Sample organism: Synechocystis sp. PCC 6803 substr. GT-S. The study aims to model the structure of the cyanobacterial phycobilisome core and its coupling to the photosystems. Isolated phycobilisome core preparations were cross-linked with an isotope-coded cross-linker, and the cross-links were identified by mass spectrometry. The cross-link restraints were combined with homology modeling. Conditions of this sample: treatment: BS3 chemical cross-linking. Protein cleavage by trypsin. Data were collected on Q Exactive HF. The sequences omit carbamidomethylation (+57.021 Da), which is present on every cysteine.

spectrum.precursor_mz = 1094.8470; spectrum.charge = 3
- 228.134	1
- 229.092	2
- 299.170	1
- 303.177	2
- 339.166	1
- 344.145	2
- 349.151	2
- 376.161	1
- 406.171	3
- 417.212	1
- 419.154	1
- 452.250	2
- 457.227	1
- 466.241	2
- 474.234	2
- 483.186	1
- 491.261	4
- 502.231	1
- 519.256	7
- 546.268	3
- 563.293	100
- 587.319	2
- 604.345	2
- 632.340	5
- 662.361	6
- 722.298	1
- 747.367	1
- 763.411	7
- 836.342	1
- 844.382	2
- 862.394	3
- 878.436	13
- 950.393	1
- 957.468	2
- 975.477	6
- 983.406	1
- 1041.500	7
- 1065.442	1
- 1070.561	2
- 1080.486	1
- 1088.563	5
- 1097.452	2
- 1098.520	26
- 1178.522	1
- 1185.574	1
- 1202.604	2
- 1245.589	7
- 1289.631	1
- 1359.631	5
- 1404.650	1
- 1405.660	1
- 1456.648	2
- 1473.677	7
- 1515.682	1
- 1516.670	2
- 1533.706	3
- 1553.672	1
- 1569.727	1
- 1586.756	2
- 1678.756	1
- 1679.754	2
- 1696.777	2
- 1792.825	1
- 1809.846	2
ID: GYQGLIDDLLNSDEYLNNFGYDTVPYQR - 99%
PTMs: none | Precursor error: +1.2 ppm | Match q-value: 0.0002 | Neutral mass: 3281.519 Da
Annotation: 228.134 is internal LN | 229.092 is internal NN | 299.170 is internal QGL | 303.177 is y2 | 344.145 is internal IDD | 349.151 is b3 | 376.161 is internal NNF | 406.171 is b4 | 457.227 is internal LIDD | 466.241 is y3 | 483.186 is internal FGYD | 491.261 is a5 | 502.231 is b5-NH3 | 519.256 is b5 | 546.268 is y4-NH3 | 563.293 is y4 | 604.345 is a6 | 632.340 is b6 | 662.361 is y5 | 747.367 is b7 | 763.411 is y6 | 844.382 is b8-H2O | 862.394 is b8 | 878.436 is y7 | 957.468 is b9-H2O | 975.477 is b9 | 1041.500 is y8 | 1088.563 is b10 | 1098.520 is y9 | 1185.574 is b11-NH3 | 1202.604 is b11 | 1245.589 is y10 | 1289.631 is b12 | 1359.631 is y11 | 1456.648 is y12-NH3 | 1473.677 is y12 | 1515.682 is b14-H2O | 1516.670 is b14-NH3 | 1533.706 is b14 | 1569.727 is y13-NH3 | 1586.756 is y13 | 1678.756 is b15-H2O | 1679.754 is b15-NH3 | 1696.777 is b15 | 1792.825 is b16-NH3 | 1809.846 is b16